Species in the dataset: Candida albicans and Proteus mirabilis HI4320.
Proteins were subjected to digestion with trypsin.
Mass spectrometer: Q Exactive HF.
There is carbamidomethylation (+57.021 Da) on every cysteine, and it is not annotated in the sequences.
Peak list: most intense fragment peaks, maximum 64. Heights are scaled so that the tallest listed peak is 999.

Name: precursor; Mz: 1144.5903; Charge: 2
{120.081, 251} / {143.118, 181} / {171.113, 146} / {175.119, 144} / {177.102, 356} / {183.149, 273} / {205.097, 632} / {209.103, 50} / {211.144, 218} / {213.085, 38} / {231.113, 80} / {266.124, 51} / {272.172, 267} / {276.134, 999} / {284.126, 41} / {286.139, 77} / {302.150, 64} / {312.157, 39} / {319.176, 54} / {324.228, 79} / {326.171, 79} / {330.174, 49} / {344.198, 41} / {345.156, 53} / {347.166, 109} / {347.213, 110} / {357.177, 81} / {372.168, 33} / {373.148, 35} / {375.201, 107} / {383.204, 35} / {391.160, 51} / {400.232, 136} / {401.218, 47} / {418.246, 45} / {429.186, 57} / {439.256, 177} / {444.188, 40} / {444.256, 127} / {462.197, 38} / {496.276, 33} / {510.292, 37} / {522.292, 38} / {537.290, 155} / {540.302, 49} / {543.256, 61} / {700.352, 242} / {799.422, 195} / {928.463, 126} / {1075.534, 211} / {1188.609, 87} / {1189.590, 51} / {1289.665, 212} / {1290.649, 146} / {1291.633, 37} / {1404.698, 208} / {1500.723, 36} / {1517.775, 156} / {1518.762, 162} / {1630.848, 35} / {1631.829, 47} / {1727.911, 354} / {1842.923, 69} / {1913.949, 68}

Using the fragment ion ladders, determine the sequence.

The precursor has m/z 1144.5903 and charge 2+, which gives a neutral mass of 2287.166 Da.

From the C-terminus, the y series, with water plus one proton (19.018) as its origin:
y1 175.119: +156.101 = R
y2 272.172: +97.053 = P
y3 400.232: +128.060 = Q
y4 537.290: +137.058 = H
y5 700.352: +163.062 = Y
y6 799.422: +99.070 = V
y7 928.463: +129.041 = E
y8 1075.534: +147.071 = F
y9 1188.609: +113.075 = L/I
y10 1289.665: +101.056 = T
y11 1404.698: +115.033 = D
y12 1517.775: +113.077 = L/I
y13 1630.848: +113.073 = L/I
y14 1727.911: +97.063 = P
y15 1842.923: +115.012 = D
Subtract the last y ion from the whole peptide (MH+): 445.25 = an open gap

Beginning at a proton (1.007), read the b ions from the N-terminus:
b2 205.097: +204.090 = a gap that fits F + G (order open)
b3 276.134: +71.037 = A
b4 375.201: +99.067 = V

Joining the ladders at b 375.201 and y 1842.923: 71.06 = A

Putting the steps together: [gap 204.090]AVADPLLDTLFEVYHQPR. This is not a full sequence. L stands for leucine or isoleucine, which have the same mass.

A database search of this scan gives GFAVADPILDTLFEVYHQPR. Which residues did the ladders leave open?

Gap 204.090 -> GF (204.090)
Peptide mass: 2287.164 Da (calculated).

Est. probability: 0.99
Fragment ions: 120.081 [imm F]; 143.118 [int. AV-CO]; 171.113 [int. AV]; 175.119 [y1]; 177.102 [a2]; 183.149 [int. PI-CO]; 205.097 [b2]; 211.144 [int. PI]; 213.085 [int. DP]; 266.124 [int. HQ]; 272.172 [y2]; 276.134 [b3]; 284.126 [int. ADP]; 286.139 [int. VAD]; 324.228 [int. PIL]; 326.171 [int. DPI]; 357.177 [int. AVAD]; 375.201 [b4]; 383.204 [y3-NH3]; 400.232 [y3]; 429.186 [int. YHQ]; 439.256 [int. DPIL]; 537.290 [y4]; 540.302 [int. PILDT]; 543.256 [b6-H2O]; 700.352 [y5]; 799.422 [y6]; 928.463 [y7]; 1075.534 [y8]; 1188.609 [y9]; 1289.665 [y10]; 1404.698 [y11]; 1517.775 [y12]; 1630.848 [y13]; 1727.911 [y14]; 1842.923 [y15]